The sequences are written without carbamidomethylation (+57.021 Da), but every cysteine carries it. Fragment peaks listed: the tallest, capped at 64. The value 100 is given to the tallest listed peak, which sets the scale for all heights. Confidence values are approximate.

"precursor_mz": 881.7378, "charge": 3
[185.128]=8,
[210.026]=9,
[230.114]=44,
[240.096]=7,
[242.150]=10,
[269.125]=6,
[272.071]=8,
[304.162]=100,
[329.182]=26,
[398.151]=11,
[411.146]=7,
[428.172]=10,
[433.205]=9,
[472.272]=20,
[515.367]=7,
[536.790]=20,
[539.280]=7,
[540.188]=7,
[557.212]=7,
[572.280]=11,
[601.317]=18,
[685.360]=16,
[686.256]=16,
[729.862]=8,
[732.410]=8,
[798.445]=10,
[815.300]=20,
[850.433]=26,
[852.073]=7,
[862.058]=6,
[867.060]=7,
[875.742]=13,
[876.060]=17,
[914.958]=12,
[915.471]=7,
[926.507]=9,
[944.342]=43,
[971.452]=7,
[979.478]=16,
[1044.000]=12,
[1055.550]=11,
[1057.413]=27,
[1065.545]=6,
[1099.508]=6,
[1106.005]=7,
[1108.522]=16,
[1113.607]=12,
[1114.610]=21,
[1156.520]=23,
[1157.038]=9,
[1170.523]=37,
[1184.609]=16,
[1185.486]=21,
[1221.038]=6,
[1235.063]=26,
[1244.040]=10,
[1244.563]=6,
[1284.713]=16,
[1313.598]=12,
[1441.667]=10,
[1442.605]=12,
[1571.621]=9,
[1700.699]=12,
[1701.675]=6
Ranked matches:
- [Gln->pyro-Glu]-QCREEEELQQEEEQLLREER: 0.99
Mods: cyclisation to pyroglutamate on the N-terminus
Elemental formula: C106H171N33O44S
Calculated monoisotopic mass: 2642.1878 Da
Matched intensity: 67%
Cleavages seen: 14 of 19
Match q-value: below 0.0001
From protein: Trichohyalin (TCHH, Q07283)
Location: 1109-1128
Species: Homo sapiens
Observed mass: 2642.192 Da
Residues whose order the peaks leave open: Q1-C2, Q10-E11, Q14-R17
Assignments:
[185.128]=8 ?,
[210.026]=9 ?,
[230.114]=44 ?,
[240.096]=7 ?,
[242.150]=10 LQ internal,
[269.125]=6 ?,
[272.071]=8 b2,
[304.162]=100 y2,
[329.182]=26 ?,
[398.151]=11 ?,
[411.146]=7 b3-NH3,
[428.172]=10 b3,
[433.205]=9 y3,
[472.272]=20 y7²⁺,
[515.367]=7 ?,
[536.790]=20 y8²⁺,
[539.280]=7 ?,
[540.188]=7 b4-NH3,
[557.212]=7 b4,
[572.280]=11 y4-NH3,
[601.317]=18 y9²⁺,
[685.360]=16 y5-NH3,
[686.256]=16 b5,
[729.862]=8 y11²⁺,
[732.410]=8 ?,
[798.445]=10 y6-NH3,
[815.300]=20 b6,
[850.433]=26 y13²⁺,
[852.073]=7 ?,
[862.058]=6 ?,
[867.060]=7 ?,
[875.742]=13 prec-H2O³⁺,
[876.060]=17 prec-NH3³⁺,
[914.958]=12 y14²⁺,
[915.471]=7 ?,
[926.507]=9 y7-NH3,
[944.342]=43 b7,
[971.452]=7 ?,
[979.478]=16 y15²⁺,
[1044.000]=12 y16²⁺,
[1055.550]=11 y8-NH3,
[1057.413]=27 b8,
[1065.545]=6 ?,
[1099.508]=6 y17-H2O²⁺,
[1106.005]=7 b17²⁺,
[1108.522]=16 y17²⁺,
[1113.607]=12 ?,
[1114.610]=21 ?,
[1156.520]=23 ?,
[1157.038]=9 ?,
[1170.523]=37 b18²⁺,
[1184.609]=16 y9-NH3,
[1185.486]=21 b9,
[1221.038]=6 ?,
[1235.063]=26 b19²⁺,
[1244.040]=10 ?,
[1244.563]=6 ?,
[1284.713]=16 ?,
[1313.598]=12 ?,
[1441.667]=10 ?,
[1442.605]=12 b11,
[1571.621]=9 b12,
[1700.699]=12 ?,
[1701.675]=6 ?

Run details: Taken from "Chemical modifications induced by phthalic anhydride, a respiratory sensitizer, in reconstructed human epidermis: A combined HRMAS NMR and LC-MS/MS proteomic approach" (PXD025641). The sample was taken from Homo sapiens. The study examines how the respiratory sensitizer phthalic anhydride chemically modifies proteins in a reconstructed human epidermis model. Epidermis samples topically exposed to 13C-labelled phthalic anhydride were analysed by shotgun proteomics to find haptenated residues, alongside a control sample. Protease for the digest: trypsin. The data come from Q Exactive HF.